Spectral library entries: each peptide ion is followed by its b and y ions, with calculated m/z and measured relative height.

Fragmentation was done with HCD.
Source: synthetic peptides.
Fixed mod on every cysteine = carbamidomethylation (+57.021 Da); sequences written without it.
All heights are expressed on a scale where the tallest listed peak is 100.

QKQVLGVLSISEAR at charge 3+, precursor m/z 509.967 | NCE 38
x = 175.119 | height = 19 | id = y1+
x = 246.156 | height = 40 | id = y2+
x = 257.161 | height = 2 | id = b2+
x = 288.161 | height = 2 | id = y5++
x = 375.199 | height = 8 | id = y3+
x = 385.219 | height = 5 | id = b3+
x = 462.231 | height = 62 | id = y4+
x = 484.288 | height = 3 | id = b4+
x = 575.315 | height = 37 | id = y5+
x = 654.393 | height = 10 | id = b6+
x = 662.347 | height = 100 | id = y6+
x = 753.462 | height = 7 | id = b7+
x = 775.431 | height = 34 | id = y7+
x = 931.521 | height = 8 | id = y9+

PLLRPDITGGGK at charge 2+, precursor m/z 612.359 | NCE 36
x = 147.113 | height = 39 | id = y1+
x = 204.134 | height = 51 | id = y2+
x = 211.144 | height = 29 | id = b2+
x = 261.156 | height = 39 | id = y3+
x = 318.177 | height = 56 | id = y4+
x = 324.228 | height = 6 | id = b3+
x = 346.708 | height = 20 | id = b6++
x = 403.250 | height = 4 | id = b7++
x = 419.225 | height = 33 | id = y5+
x = 453.774 | height = 4 | id = b8++
x = 480.329 | height = 30 | id = b4+
x = 482.285 | height = 10 | id = b9++
x = 507.291 | height = 5 | id = y10++
x = 510.795 | height = 4 | id = b10++
x = 532.309 | height = 20 | id = y6+
x = 563.833 | height = 8 | id = y11++
x = 692.409 | height = 100 | id = b6+
x = 744.389 | height = 31 | id = y8+
x = 805.493 | height = 27 | id = b7+
x = 900.490 | height = 9 | id = y9+
x = 906.541 | height = 14 | id = b8+
x = 963.562 | height = 22 | id = b9+
x = 1013.574 | height = 24 | id = y10+
x = 1020.584 | height = 34 | id = b10+
x = 1077.605 | height = 32 | id = b11+
x = 1126.658 | height = 18 | id = y11+

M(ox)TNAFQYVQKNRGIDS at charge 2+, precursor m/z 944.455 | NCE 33
x = 221.077 | height = 4 | id = y2+
x = 249.090 | height = 100 | id = b2+
x = 363.133 | height = 40 | id = b3+
x = 434.170 | height = 84 | id = b4+
x = 547.283 | height = 17 | id = y5+
x = 581.239 | height = 15 | id = b5+
x = 590.309 | height = 4 | id = y10++
x = 654.339 | height = 8 | id = y11++
x = 661.326 | height = 51 | id = y6+
x = 709.297 | height = 8 | id = b6+
x = 727.873 | height = 19 | id = y12++
x = 749.367 | height = 4 | id = b12++
x = 763.392 | height = 12 | id = y13++
x = 789.421 | height = 50 | id = y7+
x = 820.413 | height = 35 | id = y14++
x = 870.937 | height = 12 | id = y15++
x = 872.361 | height = 7 | id = b7+
x = 891.933 | height = 16 | id = b15++
x = 917.480 | height = 88 | id = y8+
x = 1016.548 | height = 73 | id = y9+
x = 1179.612 | height = 99 | id = y10+
x = 1307.670 | height = 88 | id = y11+
x = 1454.739 | height = 58 | id = y12+
x = 1525.776 | height = 21 | id = y13+
x = 1639.819 | height = 16 | id = y14+
x = 1740.866 | height = 3 | id = y15+

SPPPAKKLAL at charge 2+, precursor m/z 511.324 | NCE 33
x = 132.102 | height = 3 | id = y1+
x = 185.092 | height = 38 | id = b2+
x = 203.139 | height = 5 | id = y2+
x = 282.145 | height = 7 | id = b3+
x = 370.755 | height = 10 | id = y7++
x = 419.281 | height = 40 | id = y8++
x = 444.318 | height = 4 | id = y4+
x = 445.777 | height = 1 | id = b9++
x = 467.808 | height = 19 | id = y9++
x = 572.413 | height = 3 | id = y5+
x = 643.450 | height = 3 | id = y6+
x = 740.503 | height = 28 | id = y7+
x = 837.556 | height = 100 | id = y8+

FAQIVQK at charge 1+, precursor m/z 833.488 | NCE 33
x = 147.113 | height = 7 | id = y1+
x = 219.113 | height = 13 | id = b2+
x = 275.171 | height = 21 | id = y2+
x = 347.171 | height = 100 | id = b3+
x = 374.240 | height = 34 | id = y3+
x = 460.255 | height = 36 | id = b4+
x = 487.324 | height = 14 | id = y4+
x = 559.324 | height = 13 | id = b5+
x = 615.382 | height = 7 | id = y5+
x = 687.382 | height = 4 | id = b6+